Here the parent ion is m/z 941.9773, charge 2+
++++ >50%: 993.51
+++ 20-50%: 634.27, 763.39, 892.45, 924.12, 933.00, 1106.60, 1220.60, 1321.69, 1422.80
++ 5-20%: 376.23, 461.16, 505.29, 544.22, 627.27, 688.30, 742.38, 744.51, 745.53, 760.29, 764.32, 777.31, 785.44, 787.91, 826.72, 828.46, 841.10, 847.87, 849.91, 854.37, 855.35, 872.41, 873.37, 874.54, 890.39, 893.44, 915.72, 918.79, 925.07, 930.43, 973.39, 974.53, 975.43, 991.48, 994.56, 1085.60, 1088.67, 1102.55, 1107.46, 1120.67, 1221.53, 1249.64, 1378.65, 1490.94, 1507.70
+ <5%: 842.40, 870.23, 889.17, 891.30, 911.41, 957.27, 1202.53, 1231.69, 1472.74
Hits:
* IAEFTTNLTEEEEK[+229.1629]: 0.99
Modified residues: a TMT 6/10/11-plex tag on K14
Elemental formula: C79[13C]4H132N17[15N]O31
Monoisotopic mass: 1881.9410 Da
Bond coverage: 12 of 13
From protein: Myosin-9 (MYH9, P35579)
Measured neutral mass: 1881.940 Da
Peaks accounted for:
376.23 y1
461.16 b4
505.29 y2
544.22 b5-18
634.27 y3
760.29 b7-17
763.39 y4
764.32 y4 M+1
777.31 b7
785.44 y11^2+
849.91 y12^2+
872.41 b8-18
873.37 b8-17
890.39 b8
891.30 b8 M+1
892.45 y5
893.44 y5 M+1
933.00 prec-18^2+
973.39 b9-18
975.43 y6-18
991.48 b9
993.51 y6
994.56 y6 M+1
1088.67 y7-18
1102.55 b10-18
1106.60 y7
1107.46 y7 M+1
1120.67 b10
1202.53 y8-18
1220.60 y8
1221.53 y8 M+1
1231.69 b11-18
1249.64 b11
1321.69 y9
1378.65 b12
1422.80 y10
1507.70 b13

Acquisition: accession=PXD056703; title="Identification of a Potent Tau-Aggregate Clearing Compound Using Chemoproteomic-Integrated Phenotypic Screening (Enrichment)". In terms of species, the sample is from Homo sapiens. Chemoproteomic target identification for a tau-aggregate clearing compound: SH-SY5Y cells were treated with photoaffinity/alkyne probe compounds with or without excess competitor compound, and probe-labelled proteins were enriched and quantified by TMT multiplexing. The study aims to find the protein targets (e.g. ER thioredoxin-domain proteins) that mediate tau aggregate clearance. Sample conditions: strain: SH-SY5Y; material: cell lysate; extract: streptavidin enrichment of probe-labelled proteins. Digest: trypsin. Instrument = Orbitrap Fusion Lumos; fragmentation = CID. Low-resolution MS/MS; allow 0.5 m/z on fragment masses.